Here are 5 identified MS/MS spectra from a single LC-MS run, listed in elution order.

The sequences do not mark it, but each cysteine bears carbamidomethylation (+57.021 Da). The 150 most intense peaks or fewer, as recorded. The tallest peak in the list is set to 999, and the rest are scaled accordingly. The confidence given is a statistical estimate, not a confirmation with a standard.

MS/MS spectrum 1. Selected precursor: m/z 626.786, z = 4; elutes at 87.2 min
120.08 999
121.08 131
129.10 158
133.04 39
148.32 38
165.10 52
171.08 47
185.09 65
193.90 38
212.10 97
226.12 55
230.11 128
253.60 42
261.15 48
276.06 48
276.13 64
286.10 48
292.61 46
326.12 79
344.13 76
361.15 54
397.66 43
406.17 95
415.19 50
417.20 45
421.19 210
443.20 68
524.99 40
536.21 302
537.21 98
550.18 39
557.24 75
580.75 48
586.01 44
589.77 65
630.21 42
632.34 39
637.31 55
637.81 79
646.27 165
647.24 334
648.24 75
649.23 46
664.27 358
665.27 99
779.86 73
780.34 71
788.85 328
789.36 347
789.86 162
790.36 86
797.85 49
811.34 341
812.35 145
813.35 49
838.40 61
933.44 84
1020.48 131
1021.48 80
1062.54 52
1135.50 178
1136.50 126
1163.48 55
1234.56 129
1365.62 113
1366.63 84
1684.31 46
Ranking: {"QTMVDSSCRILTSDVFQDCNK": 0.90}
Fragment assignments: 261.15 = y2; 421.19 = y3; 536.21 = y4; 664.27 = y5; 811.34 = y6; 406.17 = y6 2+; 230.11 = b2; 361.15 = b3; 589.77 = b10 2+; 129.10 = y1-H2O; 646.27 = y5-H2O; 647.24 = y5-NH3; 397.66 = y6-NH3 2+; 212.10 = b2-H2O; 344.13 = b3-NH3; 443.20 = b4-NH3; 557.24 = b5-H2O; 580.75 = b10-H2O 2+; 637.31 = b11-H2O 2+; 788.85 = b14-H2O 2+; 838.40 = b15-H2O 2+; 276.06 = DC internal; 276.13 = FQ internal; 120.08 = imm(F); 133.04 = imm(C(cam)); 121.08 = imm(F) M+1; 537.21 = y4 M+1; 637.81 = b11-H2O 2+ M+1; 665.27 = y5 M+1; 812.35 = y6 M+1; 813.35 = y6 M+2

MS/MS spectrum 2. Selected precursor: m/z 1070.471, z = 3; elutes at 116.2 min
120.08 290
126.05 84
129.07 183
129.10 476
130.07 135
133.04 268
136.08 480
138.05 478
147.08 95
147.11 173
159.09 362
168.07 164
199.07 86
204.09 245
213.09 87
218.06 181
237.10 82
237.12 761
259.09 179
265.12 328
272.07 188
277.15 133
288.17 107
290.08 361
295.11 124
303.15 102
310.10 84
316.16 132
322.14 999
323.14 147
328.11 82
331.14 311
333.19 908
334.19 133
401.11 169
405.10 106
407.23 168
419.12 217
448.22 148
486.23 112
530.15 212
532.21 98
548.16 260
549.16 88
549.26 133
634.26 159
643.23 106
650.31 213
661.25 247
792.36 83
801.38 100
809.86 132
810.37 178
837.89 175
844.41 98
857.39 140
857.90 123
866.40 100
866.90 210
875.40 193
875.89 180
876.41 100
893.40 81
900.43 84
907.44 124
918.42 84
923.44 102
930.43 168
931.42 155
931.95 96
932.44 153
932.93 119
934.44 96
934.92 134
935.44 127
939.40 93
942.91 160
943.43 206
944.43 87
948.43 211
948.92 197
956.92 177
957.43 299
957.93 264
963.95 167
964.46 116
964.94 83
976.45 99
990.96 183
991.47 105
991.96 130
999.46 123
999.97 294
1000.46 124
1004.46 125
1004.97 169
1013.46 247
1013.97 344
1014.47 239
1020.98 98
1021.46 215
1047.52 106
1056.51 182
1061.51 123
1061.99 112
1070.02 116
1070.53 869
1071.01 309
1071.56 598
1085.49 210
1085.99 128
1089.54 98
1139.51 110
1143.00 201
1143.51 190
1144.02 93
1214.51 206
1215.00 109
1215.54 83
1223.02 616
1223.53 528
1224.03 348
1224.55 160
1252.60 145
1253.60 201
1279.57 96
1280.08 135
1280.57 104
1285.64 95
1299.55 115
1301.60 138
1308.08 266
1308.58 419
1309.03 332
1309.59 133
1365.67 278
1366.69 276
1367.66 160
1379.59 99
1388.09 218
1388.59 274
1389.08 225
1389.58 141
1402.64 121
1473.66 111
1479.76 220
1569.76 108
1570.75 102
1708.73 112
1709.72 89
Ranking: {"TYGLCGICDENGANDFMLRDGTVTTDWK": 0.99}
Fragment assignments: 147.11 = y1; 333.19 = y2; 448.22 = y3; 549.26 = y4; 650.31 = y5; 907.44 = y8; 1569.76 = y13; 935.44 = y16 2+; 963.95 = y17 2+; 1020.98 = y18 2+; 1085.49 = y19 2+; 1143.00 = y20 2+; 1223.02 = y21 2+; 1279.57 = y22 2+; 1308.08 = y23 2+; 1388.09 = y24 2+; 265.12 = b2; 322.14 = b3; 129.10 = y1-H2O; 316.16 = y2-NH3; 1004.46 = y9-H2O; 1214.51 = y21-NH3 2+; 1299.55 = y23-NH3 2+; 1379.59 = y24-NH3 2+; 634.26 = b6-H2O; 237.12 = a2; 331.14 = GLC internal; 405.10 = CDE internal; 120.08 = imm(F); 133.04 = imm(C(cam)); 136.08 = imm(Y); 159.09 = imm(W); 323.14 = b3 M+1; 964.46 = y17 2+ M+1; 1085.99 = y19 2+ M+1; 1143.51 = y20 2+ M+1; 1144.02 = y20 2+ M+2; 1215.00 = y21-NH3 2+ M+1; 1223.53 = y21 2+ M+1; 1224.03 = y21 2+ M+2; 1308.58 = y23 2+ M+1; 1388.59 = y24 2+ M+1; 1570.75 = y13 M+1

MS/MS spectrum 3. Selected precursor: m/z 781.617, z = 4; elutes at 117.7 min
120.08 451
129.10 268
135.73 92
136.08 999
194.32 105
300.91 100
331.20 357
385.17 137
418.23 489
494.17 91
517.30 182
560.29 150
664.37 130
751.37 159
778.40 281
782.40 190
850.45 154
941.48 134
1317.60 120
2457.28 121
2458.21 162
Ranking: {"YKPFSQVPTGEVFYYSCEYNFVSPSK": 0.90}
Fragment assignments: 331.20 = y3; 418.23 = y4; 517.30 = y5; 664.37 = y6; 778.40 = y7; 941.48 = y8; 1317.60 = y11; 751.37 = b6; 850.45 = b7; 129.10 = y1-H2O; 385.17 = PTGE internal; 120.08 = imm(F); 136.08 = imm(Y)

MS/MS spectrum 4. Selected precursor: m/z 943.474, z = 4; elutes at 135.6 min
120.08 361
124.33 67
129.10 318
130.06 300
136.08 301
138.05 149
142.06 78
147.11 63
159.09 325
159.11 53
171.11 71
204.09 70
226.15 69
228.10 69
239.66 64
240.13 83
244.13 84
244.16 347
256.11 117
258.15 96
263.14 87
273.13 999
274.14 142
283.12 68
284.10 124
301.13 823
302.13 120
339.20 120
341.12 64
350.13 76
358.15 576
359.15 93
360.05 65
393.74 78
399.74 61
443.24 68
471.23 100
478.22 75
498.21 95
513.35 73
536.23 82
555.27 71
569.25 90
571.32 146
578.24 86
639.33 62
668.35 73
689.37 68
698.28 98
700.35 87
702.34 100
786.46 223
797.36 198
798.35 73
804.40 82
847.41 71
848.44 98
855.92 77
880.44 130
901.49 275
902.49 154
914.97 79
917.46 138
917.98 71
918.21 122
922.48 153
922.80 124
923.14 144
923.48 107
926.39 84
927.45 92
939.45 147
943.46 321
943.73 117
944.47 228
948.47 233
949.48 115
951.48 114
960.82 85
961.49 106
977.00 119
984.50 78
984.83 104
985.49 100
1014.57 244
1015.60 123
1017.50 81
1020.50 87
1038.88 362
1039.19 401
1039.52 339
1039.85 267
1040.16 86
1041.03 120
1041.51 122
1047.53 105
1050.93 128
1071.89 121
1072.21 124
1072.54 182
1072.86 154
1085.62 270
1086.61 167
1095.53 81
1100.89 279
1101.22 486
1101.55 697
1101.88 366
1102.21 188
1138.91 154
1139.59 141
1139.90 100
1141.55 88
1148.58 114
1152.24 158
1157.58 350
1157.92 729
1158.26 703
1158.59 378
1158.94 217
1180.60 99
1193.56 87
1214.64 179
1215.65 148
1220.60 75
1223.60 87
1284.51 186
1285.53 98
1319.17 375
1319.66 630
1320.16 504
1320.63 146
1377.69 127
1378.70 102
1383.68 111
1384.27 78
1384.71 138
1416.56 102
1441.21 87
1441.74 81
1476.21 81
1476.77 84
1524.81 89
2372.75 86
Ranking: {"NWGLSVYADKPETTKEQLGEFYEALDCLRIPK": 0.99}
Fragment assignments: 147.11 = y1; 244.16 = y2; 513.35 = y4; 786.46 = y6; 393.74 = y6 2+; 901.49 = y7; 1014.57 = y8; 1085.62 = y9; 1214.64 = y10; 689.37 = y11 2+; 1524.81 = y12; 855.92 = y14 2+; 1041.03 = y17 2+; 847.41 = y21 3+; 1319.17 = y22 2+; 922.48 = y23 3+; 960.82 = y24 3+; 984.50 = y25 3+; 1071.89 = y27 3+; 1100.89 = y28 3+; 1157.58 = y30 3+; 301.13 = b2; 358.15 = b3; 471.23 = b4; 129.10 = y1-H2O; 226.15 = y2-H2O; 283.12 = b2-H2O; 284.10 = b2-NH3; 341.12 = b3-NH3; 639.33 = b6-H2O; 273.13 = a2; 443.24 = a4; 171.11 = GL internal; 240.13 = KE-H2O internal; 258.15 = KE internal; 263.14 = VY internal; 120.08 = imm(F); 136.08 = imm(Y); 159.09 = imm(W); 274.14 = a2 M+1; 302.13 = b2 M+1; 359.15 = b3 M+1; 902.49 = y7 M+1; 984.83 = y25 3+ M+1; 1101.22 = y28 3+ M+1; 1101.55 = y28 3+ M+2; 1101.88 = y28 3+ M+3; 1157.92 = y30 3+ M+1; 1158.26 = y30 3+ M+2; 1158.59 = y30 3+ M+3; 1215.65 = y10 M+1; 1319.66 = y22 2+ M+1; 1320.16 = y22 2+ M+2

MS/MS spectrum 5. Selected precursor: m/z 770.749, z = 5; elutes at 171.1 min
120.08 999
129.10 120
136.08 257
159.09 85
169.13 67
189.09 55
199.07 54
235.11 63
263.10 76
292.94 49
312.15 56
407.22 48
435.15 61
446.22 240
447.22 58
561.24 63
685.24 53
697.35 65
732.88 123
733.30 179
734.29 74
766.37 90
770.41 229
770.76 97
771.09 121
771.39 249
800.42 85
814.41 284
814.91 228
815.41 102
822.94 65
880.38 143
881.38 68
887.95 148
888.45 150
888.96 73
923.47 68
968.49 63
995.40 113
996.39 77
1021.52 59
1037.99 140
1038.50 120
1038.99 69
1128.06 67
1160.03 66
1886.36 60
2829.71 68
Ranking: {"VGPEADKYRLTYAYFAGGDAGDAFDGFDFGDDPSDK": 0.90}
Fragment assignments: 446.22 = y4; 561.24 = y5; 733.30 = y7; 880.38 = y8; 995.40 = y9; 697.35 = b7; 732.88 = b13 2+; 814.41 = b14 2+; 887.95 = b15 2+; 923.47 = b16 2+; 1037.99 = b19 2+; 129.10 = a2; 235.11 = YA internal; 263.10 = FD internal; 435.15 = DGFD internal; 120.08 = imm(F); 136.08 = imm(Y); 447.22 = y4 M+1; 814.91 = b14 2+ M+1; 815.41 = b14 2+ M+2; 881.38 = y8 M+1; 888.45 = b15 2+ M+1; 1038.50 = b19 2+ M+1; 1038.99 = b19 2+ M+2

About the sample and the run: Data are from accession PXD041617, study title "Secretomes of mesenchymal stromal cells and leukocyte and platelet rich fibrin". In terms of species, the sample is from Homo sapiens. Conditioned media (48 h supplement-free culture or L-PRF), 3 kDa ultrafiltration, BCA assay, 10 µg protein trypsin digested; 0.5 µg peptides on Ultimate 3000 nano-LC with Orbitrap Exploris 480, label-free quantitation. Proteins were digested with trypsin. The data were collected using HCD fragmentation.